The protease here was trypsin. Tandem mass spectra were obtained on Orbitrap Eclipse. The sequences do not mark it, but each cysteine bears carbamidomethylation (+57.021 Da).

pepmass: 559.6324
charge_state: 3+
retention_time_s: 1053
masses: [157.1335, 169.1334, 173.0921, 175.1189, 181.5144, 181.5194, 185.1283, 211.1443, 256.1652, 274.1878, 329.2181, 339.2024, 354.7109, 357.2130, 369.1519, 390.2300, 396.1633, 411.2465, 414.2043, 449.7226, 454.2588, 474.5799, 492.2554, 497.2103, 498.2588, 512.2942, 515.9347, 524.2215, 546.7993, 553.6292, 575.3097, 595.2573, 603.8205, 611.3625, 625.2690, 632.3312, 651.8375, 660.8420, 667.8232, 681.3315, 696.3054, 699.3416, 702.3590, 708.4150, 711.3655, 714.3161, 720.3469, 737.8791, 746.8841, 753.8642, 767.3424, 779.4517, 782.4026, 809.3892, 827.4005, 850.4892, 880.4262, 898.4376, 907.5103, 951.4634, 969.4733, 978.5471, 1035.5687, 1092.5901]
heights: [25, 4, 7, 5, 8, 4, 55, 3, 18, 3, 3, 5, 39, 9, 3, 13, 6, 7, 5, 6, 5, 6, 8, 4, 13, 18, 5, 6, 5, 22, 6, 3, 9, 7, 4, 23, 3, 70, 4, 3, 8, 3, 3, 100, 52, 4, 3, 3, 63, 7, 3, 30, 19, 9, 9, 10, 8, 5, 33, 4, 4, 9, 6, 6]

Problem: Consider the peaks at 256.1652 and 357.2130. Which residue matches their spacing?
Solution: The difference is 101.0478, which corresponds to threonine (T), residue mass 101.0477.

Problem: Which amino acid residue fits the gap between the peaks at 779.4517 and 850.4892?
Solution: Measured gap 71.0375 versus residue mass 71.0371: a match to alanine (A).

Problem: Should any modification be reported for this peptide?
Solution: No.

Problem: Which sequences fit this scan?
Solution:
* LAATGGGGGGAGAAPVTHVR (very high)

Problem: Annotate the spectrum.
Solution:
| m/z | ion |
|---|---|
| 157.1335 | a2 |
| 173.0921 | AT internal |
| 175.1189 | y1 |
| 185.1283 | b2 |
| 256.1652 | b3 |
| 274.1878 | y2 |
| 329.2181 | a4 |
| 339.2024 | b4-H2O |
| 354.7109 | y6(2+) |
| 357.2130 | b4 |
| 390.2300 | y7(2+) |
| 411.2465 | y3 |
| 454.2588 | y9(2+) |
| 474.5799 | y17(3+) |
| 498.2588 | y18(3+) |
| 512.2942 | y4 |
| 546.7993 | y12(2+) |
| 553.6292 | precursor-H2O(3+) |
| 575.3097 | y13(2+) |
| 603.8205 | y14(2+) |
| 611.3625 | y5 |
| 632.3312 | y15(2+) |
| 651.8375 | y16-H2O(2+) |
| 660.8420 | y16(2+) |
| 681.3315 | b10-H2O |
| 699.3416 | b10 |
| 702.3590 | b18(2+) |
| 708.4150 | y6 |
| 711.3655 | y17(2+) |
| 737.8791 | y18-H2O(2+) |
| 746.8841 | y18(2+) |
| 779.4517 | y7 |
| 782.4026 | y19(2+) |
| 809.3892 | b12-H2O |
| 827.4005 | b12 |
| 850.4892 | y8 |
| 880.4262 | b13-H2O |
| 898.4376 | b13 |
| 907.5103 | y9 |
| 951.4634 | b14-H2O |
| 969.4733 | b14 |
| 978.5471 | y10 |
| 1035.5687 | y11 |
| 1092.5901 | y12 |